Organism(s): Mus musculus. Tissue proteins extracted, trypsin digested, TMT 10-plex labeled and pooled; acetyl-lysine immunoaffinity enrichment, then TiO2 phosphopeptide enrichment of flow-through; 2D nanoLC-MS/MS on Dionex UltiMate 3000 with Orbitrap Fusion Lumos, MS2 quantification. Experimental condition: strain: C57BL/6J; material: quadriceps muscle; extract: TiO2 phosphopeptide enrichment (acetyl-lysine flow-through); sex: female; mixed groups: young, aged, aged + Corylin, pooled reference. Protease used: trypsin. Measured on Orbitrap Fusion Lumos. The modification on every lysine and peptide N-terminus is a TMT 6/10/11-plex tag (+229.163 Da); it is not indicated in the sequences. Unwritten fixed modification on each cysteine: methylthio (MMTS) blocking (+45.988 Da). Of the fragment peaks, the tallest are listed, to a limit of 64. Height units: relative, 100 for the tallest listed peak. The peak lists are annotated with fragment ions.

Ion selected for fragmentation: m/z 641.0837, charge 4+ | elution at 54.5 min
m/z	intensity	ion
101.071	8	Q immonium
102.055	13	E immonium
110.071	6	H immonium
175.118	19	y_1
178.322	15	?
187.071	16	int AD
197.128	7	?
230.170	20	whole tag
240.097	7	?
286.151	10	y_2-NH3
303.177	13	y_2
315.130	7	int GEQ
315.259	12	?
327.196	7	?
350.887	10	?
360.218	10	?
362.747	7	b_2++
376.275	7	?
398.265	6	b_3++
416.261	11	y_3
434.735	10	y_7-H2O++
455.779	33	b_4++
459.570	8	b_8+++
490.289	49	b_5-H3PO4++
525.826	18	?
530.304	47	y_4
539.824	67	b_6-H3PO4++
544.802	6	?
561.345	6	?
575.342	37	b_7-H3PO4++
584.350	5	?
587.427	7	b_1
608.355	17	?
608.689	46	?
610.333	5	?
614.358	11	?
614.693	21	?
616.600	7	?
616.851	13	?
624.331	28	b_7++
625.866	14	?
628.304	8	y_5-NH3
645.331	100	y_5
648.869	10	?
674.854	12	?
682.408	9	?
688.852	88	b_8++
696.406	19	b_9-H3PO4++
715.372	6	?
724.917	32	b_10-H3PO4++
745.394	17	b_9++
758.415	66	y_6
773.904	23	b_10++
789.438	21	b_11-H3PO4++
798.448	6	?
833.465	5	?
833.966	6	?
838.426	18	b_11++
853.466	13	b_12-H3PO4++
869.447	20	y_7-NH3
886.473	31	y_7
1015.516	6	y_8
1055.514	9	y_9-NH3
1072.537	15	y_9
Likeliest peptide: KHADS[Phospho]VAELGEQIDNLQR - near certain
Modified residues: phosphorylation on S5 | Formula: C100[13C]8H180N29[15N]2O38P | Calculated mass: 2560.3052 Da | Precursor error: +0.2 ppm | Bond coverage: 15 of 17 | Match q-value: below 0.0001 | Measured neutral mass: 2560.306 Da | Order not fixed by the main ion series: S5-A7